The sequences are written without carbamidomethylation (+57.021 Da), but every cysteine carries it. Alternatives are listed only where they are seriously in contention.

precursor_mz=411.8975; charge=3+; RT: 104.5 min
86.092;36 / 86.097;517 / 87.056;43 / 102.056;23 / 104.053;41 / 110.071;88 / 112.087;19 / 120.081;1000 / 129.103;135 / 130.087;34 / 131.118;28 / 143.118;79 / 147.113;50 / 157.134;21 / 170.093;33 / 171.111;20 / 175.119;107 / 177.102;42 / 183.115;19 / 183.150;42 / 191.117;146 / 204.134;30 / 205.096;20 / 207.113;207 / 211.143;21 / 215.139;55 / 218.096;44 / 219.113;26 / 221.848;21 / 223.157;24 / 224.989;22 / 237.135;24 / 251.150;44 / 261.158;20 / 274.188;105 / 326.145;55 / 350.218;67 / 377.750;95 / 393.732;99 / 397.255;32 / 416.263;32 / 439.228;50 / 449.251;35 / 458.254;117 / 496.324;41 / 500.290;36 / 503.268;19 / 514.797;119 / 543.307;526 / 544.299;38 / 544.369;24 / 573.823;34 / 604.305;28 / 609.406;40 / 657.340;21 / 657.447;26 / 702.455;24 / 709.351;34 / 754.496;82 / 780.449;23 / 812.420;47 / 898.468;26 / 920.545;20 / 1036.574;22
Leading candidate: FGIELNREVR selected as M+1 0.85 or SFNMPIKAIGR 0.10
More than one peptide fits the precursor and some of the fragments.
Modifications: none
Formula: C54H89N17O16
Theoretical neutral mass: 1231.6673 Da
Explained intensity: 58%
Measured neutral mass: 1232.671 Da (M+1 peak)
Order not shown by the fragments: L5-E8
Assignments under the best match:
immonium L/I: 86.10
immonium N: 87.06
immonium E: 102.06
immonium R-NH3: 112.09
immonium F: 120.08
int GI-CO: 143.12
int GI: 171.11
y1: 175.12
a2: 177.10
b2: 205.10
y2: 274.19
y6++: 393.73
y7-H2O++: 449.25
y7++: 458.25
y8++: 514.80
y9++: 543.31
y7-NH3: 898.47

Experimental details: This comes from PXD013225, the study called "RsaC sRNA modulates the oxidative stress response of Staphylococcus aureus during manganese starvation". The sample analysed here came from Staphylococcus aureus. Sample details: material: cytoplasmic proteins; method: label-free nanoLC-MS/MS. Proteins were digested with trypsin.